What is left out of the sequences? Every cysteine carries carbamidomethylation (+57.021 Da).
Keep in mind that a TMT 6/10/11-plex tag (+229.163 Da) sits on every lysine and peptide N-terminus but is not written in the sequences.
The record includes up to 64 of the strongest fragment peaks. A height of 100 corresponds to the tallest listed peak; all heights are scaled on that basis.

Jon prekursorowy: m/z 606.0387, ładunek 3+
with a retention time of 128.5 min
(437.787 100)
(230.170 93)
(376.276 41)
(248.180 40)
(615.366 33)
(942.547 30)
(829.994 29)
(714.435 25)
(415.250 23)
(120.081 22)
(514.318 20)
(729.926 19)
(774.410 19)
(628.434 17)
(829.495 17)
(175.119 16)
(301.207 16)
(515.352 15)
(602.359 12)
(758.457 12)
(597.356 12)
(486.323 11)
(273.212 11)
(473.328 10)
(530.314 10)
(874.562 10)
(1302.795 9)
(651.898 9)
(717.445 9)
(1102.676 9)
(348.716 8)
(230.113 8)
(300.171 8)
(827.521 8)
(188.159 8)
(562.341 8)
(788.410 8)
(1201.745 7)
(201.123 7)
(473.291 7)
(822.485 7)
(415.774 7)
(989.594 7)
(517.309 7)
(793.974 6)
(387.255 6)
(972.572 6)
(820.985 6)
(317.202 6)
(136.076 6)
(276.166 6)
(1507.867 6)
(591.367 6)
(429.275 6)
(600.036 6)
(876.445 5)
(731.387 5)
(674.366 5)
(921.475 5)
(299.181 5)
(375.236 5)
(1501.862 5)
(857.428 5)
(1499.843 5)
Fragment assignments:
y1 +K: 376.276
y5: 874.562
y5²⁺: 437.787
y6 +D: 989.594
y7 +L: 1102.676
y8 +V: 1201.745
y9 +T: 1302.795
y9²⁺: 651.898
y11²⁺ +NV: 758.457
b1 +A: 301.207
b2 +N: 415.250
b3 +V: 514.318
b4 +T: 615.366
b5 +V: 714.435
b6 +L: 827.521
b7 +D: 942.547
y2-NH3: 515.352
y3-NH3: 628.434
y5-NH3²⁺: 429.275
y6-NH3: 972.572
b4-H2O: 597.356
a1: 273.212
a2: 387.255
a3: 486.323
parent-H2O³⁺: 600.036
VT internal: 201.123
TQ internal: 230.113
whole tag: 230.170
Sequences that fit: {"ANVTVLDTQIRK": 0.99}
Chemical formula: C74[13C]8H144N20[15N]2O23 | Theoretical neutral mass: 1815.0984 Da | Error: -2.3 ppm | Explained intensity: 61% | Bonds covered: 8 of 11 | Protein: Myoferlin (MYOF, Q9NZM1) | Species: Homo sapiens | Residues whose order the peaks leave open: T8-R11

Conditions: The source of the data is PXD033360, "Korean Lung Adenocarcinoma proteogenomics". This sample is of Homo sapiens origin. Conditions of this sample: material: lung tissue; clinical group: never-smoker lung adenocarcinoma without EGFR or ALK alteration; extract: tryptic peptides, high-pH reversed-phase fraction, global proteome; fraction: 12. Enzyme used for proteolysis: trypsin. The instrument in this experiment was Q Exactive; ions were fragmented by HCD.